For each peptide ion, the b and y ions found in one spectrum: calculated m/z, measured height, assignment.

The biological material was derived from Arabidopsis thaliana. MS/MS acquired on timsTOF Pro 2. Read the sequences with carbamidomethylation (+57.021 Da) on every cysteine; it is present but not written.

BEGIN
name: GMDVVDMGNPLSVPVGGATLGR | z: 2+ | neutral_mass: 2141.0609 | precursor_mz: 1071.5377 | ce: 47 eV
mz	intensity	Annotation
345.224	78	y3
403.165	51	b4
502.233	31	b5
574.331	92	y6
631.352	60	y7
730.421	64	y8
748.300	33	b7
805.322	43	b8
827.473	100	y9
919.365	25	b9
1013.574	44	y11
1223.711	49	y13
1394.775	17	y15
END

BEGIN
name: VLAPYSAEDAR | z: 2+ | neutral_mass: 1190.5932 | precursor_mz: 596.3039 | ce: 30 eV
mz	intensity	Annotation
284.197	68	b3
490.226	100	y4
648.295	70	y6
811.358	37	y7
908.411	40	y8
979.448	25	y9
END

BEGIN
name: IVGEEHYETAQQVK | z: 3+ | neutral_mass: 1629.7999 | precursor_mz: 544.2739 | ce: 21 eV
mz	intensity	Annotation
528.266	18	b5
552.278	9	y9^2
674.383	19	y6
709.831	100	y12^2
759.365	39	y13^2
803.426	15	y7
END

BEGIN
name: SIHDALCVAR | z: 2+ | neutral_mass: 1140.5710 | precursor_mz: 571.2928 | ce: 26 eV
mz	intensity	Annotation
338.182	55	b3
453.209	43	b4
505.255	76	y4
524.246	61	b5
637.330	39	b6
689.376	64	y6
804.403	62	y7
896.429	100	b8
941.462	58	y8
967.467	28	b9
END

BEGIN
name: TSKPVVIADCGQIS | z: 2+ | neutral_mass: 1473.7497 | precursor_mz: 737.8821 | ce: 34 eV
mz	intensity	Annotation
612.372	95	b6
725.456	100	b7
750.309	8	y7
796.493	92	b8
863.393	71	y8
911.520	50	b9
1256.630	29	b12
END

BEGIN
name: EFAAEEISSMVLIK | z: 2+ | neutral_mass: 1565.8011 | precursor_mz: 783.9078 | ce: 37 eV
mz	intensity	Annotation
348.155	100	b3
373.281	75	y3
419.193	54	b4
472.349	14	y4
548.235	29	b5
677.278	7	b6
777.454	44	y7
890.538	54	y8
1019.581	42	y9
1095.466	26	b10
1148.623	34	y10
1219.660	21	y11
1290.697	71	y12
END

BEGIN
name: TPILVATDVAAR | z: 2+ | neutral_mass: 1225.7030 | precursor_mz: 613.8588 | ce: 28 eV
mz	intensity	Annotation
312.192	93	b3
317.193	69	y3
416.262	44	y4
425.276	100	b4
524.344	19	b5
531.289	38	y5
595.381	53	b6
632.336	71	y6
696.429	40	b7
703.373	92	y7
802.442	79	y8
915.526	30	y9
981.562	14	b10
1028.610	42	y10
END

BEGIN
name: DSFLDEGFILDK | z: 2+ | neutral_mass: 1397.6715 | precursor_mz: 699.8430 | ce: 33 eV
mz	intensity	Annotation
350.135	58	b3
375.224	100	y3
463.219	54	b4
578.246	41	b5
692.398	54	y6
764.310	40	b7
821.440	17	y7
911.378	21	b8
936.467	58	y8
1049.551	57	y9
1196.620	44	y10
END

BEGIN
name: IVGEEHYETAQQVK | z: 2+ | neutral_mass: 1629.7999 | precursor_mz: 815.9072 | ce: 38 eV
mz	intensity	Annotation
270.181	81	b3
528.266	35	b5
573.336	66	y5
665.325	23	b6
674.383	56	y6
803.426	69	y7
828.389	52	b7
966.489	100	y8
1103.548	30	y9
1232.591	11	y10
1484.702	50	b13
END